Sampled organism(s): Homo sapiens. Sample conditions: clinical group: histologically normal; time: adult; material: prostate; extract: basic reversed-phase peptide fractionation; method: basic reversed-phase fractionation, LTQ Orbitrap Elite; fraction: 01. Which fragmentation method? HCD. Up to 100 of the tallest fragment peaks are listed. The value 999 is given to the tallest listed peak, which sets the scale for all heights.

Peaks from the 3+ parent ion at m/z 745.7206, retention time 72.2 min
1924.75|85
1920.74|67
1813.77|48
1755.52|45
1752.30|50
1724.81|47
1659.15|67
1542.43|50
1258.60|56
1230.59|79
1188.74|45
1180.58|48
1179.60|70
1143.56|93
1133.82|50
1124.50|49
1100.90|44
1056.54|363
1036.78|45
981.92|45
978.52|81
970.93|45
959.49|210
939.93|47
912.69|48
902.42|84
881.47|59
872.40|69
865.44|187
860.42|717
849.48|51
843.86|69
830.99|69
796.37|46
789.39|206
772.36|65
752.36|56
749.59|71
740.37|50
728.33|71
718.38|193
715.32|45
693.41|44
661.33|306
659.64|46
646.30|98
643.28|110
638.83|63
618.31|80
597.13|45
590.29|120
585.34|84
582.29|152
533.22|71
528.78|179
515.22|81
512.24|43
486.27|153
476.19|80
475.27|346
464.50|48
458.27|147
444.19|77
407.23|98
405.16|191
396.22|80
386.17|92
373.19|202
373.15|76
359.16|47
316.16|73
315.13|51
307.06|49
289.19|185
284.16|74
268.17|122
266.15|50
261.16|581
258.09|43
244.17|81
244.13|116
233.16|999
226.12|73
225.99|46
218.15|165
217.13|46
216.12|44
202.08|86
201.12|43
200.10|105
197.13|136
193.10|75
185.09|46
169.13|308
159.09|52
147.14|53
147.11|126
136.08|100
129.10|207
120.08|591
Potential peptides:
  LFVDKN[Deamidated]FINSPVAQADWAAK (0.99)
Modifications: deamidation on N6; Molecular formula: C104H155N25O30; Error: +1.3 ppm; Matched intensity: 65%; Bonds covered: 13 of 19; Protein: Myosin-11 (MYH11, P35749); Position in protein: 14-33; Precursor neutral mass: 2234.140 Da
Assigned peaks: [(120.08, "imm. F"), (129.10, "y_1-H2O"), (147.11, "y_1"), (159.09, "imm. W"), (169.13, "PV-CO internal"), (185.09, "SP internal"), (197.13, "PV internal"), (200.10, "AQ internal"), (201.12, "y_2-NH3"), (202.08, "NS internal"), (218.15, "y_2"), (233.16, "a_2"), (244.13, "DK internal"), (261.16, "b_2"), (266.15, "SPV-H2O internal"), (268.17, "PVA internal"), (284.16, "SPV internal"), (289.19, "y_3"), (315.13, "QAD internal"), (359.16, "DKN[Deamidated] internal"), (373.15, "ADW internal"), (386.17, "AQAD internal"), (396.22, "PVAQ internal"), (444.19, "ADWA internal"), (475.27, "y_4"), (528.78, "y_10++"), (582.29, "PVAQAD internal"), (585.34, "b_5-H2O"), (590.29, "y_5"), (638.83, "b_11++"), (661.33, "y_6"), (718.38, "b_6"), (772.36, "y_7-NH3"), (789.39, "y_7"), (860.42, "y_8"), (865.44, "b_7"), (959.49, "y_9"), (1056.54, "y_10"), (1179.60, "b_10")]